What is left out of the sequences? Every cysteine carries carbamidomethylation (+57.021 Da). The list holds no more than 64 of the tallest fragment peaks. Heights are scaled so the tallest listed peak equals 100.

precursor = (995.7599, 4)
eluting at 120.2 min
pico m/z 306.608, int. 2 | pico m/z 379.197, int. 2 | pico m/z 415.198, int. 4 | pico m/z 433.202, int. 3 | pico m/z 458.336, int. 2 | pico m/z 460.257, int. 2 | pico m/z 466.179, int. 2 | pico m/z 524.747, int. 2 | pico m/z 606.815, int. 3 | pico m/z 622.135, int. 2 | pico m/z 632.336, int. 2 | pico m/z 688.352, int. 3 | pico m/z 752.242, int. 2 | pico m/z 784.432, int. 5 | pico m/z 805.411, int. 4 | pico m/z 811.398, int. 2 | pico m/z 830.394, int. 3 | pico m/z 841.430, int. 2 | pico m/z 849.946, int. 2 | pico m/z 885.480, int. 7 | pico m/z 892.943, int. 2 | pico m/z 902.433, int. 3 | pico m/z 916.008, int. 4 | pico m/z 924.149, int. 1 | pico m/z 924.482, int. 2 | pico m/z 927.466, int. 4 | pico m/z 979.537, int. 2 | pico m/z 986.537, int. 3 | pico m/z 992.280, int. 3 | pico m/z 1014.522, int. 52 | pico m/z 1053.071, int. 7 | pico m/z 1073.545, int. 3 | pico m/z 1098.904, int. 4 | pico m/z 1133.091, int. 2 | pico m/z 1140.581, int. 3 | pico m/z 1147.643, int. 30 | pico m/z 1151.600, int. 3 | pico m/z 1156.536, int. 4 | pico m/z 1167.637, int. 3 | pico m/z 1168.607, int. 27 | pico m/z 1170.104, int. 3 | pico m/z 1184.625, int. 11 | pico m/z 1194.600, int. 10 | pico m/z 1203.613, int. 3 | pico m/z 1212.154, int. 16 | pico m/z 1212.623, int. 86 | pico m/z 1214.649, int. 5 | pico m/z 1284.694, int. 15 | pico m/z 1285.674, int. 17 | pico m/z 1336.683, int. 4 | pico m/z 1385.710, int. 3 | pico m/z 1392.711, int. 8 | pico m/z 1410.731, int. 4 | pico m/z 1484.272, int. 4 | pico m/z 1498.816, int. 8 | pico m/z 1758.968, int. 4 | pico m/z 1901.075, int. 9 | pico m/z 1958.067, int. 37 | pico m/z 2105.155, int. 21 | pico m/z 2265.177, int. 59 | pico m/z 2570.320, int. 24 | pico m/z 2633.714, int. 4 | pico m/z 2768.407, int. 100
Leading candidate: LAGTERGVTEPTPTFSACFGAAFLTLHPTQYAEVLVK 0.90
Chemical formula: C181H279N45O54S
Calculated monoisotopic mass: 3979.0190 Da
Matched intensity: 82%
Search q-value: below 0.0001
Order not shown by the fragments: L1-V8, P11-T12, P13-T14, F15-S16, F23-L24, T25-L26, P28-E33, V34-K37
Peak identities: y_25 = 2768.407, b_12 = 1212.623, y_20 = 2265.177, b_10 = 1014.522, y_18 = 1958.067, y_10 = 1147.643, y_21²⁺ = 1168.607, y_23 = 2570.320, y_19 = 2105.155, y_23²⁺ = 1285.674, y_11 = 1284.694, a_12 = 1184.625, b_12-H2O = 1194.600, y_17 = 1901.075, b_14-H2O = 1392.711, y_13 = 1498.816, y_19²⁺ = 1053.071, b_9 = 885.480, b_8 = 784.432, b_14 = 1410.731, y_15 = 1758.968, b_12²⁺ = 606.815, y_22-NH3²⁺ = 1203.613, y_20²⁺ = 1133.091, y_18²⁺ = 979.537, y_4 = 458.336, int FSAC = 466.179

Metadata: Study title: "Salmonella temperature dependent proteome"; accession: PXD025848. The analysed material came from Salmonella enterica subsp. enterica serovar Typhimurium str. 14028S. Recorded for this sample: strain: 14028s (NCTC 12023); genotype: wild type; material: whole cell lysate; treatment: growth temperature 20 °C; medium: LB medium. The peptides come from proteins digested with trypsin. Tandem mass spectra were obtained on Q Exactive.